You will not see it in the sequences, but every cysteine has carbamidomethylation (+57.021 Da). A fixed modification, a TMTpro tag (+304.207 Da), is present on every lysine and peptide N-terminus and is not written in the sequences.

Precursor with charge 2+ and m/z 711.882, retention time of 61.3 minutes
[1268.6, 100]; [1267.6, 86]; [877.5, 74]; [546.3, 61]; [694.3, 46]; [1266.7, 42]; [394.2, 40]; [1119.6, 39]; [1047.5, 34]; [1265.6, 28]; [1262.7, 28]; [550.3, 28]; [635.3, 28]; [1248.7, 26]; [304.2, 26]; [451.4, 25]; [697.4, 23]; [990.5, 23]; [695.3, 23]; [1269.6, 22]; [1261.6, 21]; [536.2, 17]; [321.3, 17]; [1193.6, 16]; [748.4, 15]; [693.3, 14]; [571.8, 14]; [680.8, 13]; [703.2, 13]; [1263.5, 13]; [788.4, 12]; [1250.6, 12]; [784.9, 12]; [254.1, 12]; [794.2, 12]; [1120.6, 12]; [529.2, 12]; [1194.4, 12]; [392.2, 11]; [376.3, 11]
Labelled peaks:
304.2  y2
546.3  y4
788.4  y6
1047.5  y8
376.3  b1
536.2  b2
635.3  b3
748.4  b4
877.5  b5
990.5  b6
1119.6  b7
1248.7  b8
529.2  y4-NH3
703.2  p-H2O 2+
1120.6  b7 iso1
Call: ACVLELEER 0.99
Calculated mass: 1421.7509 Da | Share of listed intensity explained: 38% | Bonds covered: 8 of 8 | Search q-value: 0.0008 | Protein: Kinesin-like protein KIFC1 (KIFC1, Q9BW19) | Residues: 211-219 | Residues the ladder does not order: none

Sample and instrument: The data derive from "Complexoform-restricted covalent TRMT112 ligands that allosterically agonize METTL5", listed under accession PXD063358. Sample organism: Homo sapiens. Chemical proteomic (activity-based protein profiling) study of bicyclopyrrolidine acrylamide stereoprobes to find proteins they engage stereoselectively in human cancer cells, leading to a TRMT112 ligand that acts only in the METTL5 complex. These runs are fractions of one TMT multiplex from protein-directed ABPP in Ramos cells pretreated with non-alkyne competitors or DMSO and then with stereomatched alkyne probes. The peptides come from proteins digested with trypsin. The spectra were recorded with CID fragmentation. MS2 resolution: low (0.5 m/z tolerance).